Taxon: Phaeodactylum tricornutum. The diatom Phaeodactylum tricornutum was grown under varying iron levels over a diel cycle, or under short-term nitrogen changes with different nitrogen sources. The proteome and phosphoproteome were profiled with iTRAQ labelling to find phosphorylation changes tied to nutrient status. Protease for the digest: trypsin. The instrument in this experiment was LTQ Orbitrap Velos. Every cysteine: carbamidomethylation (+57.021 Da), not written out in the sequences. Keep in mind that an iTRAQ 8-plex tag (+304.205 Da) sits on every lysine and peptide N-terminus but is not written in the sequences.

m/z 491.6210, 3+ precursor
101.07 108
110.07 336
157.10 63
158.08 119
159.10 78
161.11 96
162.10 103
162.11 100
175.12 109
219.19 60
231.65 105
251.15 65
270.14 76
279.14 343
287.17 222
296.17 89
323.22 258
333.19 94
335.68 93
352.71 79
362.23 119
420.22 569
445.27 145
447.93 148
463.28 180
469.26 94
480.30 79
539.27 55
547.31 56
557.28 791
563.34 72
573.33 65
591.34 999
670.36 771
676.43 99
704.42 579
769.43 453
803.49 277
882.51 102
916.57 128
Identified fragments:
591.34 → b3
557.28 → y5
670.36 → y6
704.42 → b4
420.22 → y4
769.43 → y7
279.14 → y5++
110.07 → H immonium
803.49 → b5
463.28 → b2
445.27 → b2-H2O
916.57 → b6
362.23 → b1
175.12 → y1
101.07 → Q immonium
882.51 → y8
676.43 → a4
333.19 → y3
335.68 → y6++
270.14 → y5-H2O++
563.34 → a3
251.15 → internal LH
573.33 → b3-H2O
547.31 → y10-H2O++
539.27 → y5-H2O
Likeliest peptide: GTQIVLHSASR (confidence 99%)
Modifications: only the fixed ones; Molecular formula: C56[13C]7H109N20[15N]O19; Matched intensity: 80%; Backbone bonds with an ion: 9 of 10; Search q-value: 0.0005; Protein match: NAD-dependent epimerase/dehydratase domain-containing protein (PTTT1_LOCUS32753, A0A8J9S9Z5); Organism: Phaeodactylum tricornutum